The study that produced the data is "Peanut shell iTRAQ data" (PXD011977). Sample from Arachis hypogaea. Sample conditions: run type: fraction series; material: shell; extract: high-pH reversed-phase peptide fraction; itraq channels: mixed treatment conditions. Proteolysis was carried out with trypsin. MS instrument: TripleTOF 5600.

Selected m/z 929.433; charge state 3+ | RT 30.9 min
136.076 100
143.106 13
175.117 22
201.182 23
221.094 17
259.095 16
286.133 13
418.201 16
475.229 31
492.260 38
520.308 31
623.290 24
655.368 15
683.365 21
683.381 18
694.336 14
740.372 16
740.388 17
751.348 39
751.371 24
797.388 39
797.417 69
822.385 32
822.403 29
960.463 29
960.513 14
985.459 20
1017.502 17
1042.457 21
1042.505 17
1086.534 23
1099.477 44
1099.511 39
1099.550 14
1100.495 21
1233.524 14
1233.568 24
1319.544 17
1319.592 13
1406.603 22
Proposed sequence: (itraq8)-SGAYGGYGSEFSGYGGYAGAMGPYR
Estimated probability: 99%
Mods: an iTRAQ 8-plex tag on the N-terminus
Formula: C118[13C]7H172N31[15N]O39S
Intensity explained: 66%
Backbone bonds with an ion: 17 of 24
Observed mass: 2785.277 Da
Peak assignments: imm. Y at 136.08; y1 at 175.12; int(YG) at 221.09; y3-NH3 at 418.20; y4-NH3 at 475.23; y4 at 492.26; b3 at 520.31; y5 at 623.29; a4 at 655.37; b4 at 683.37; y6 at 694.34; b5 at 740.39; y7 at 751.35; b6 at 797.42; y8 at 822.39; b7 at 960.46; y9 at 985.46; b8 at 1017.50; b9-H2O at 1086.53; y11 at 1099.51; b10 at 1233.57; y13 at 1319.59; y14 at 1406.60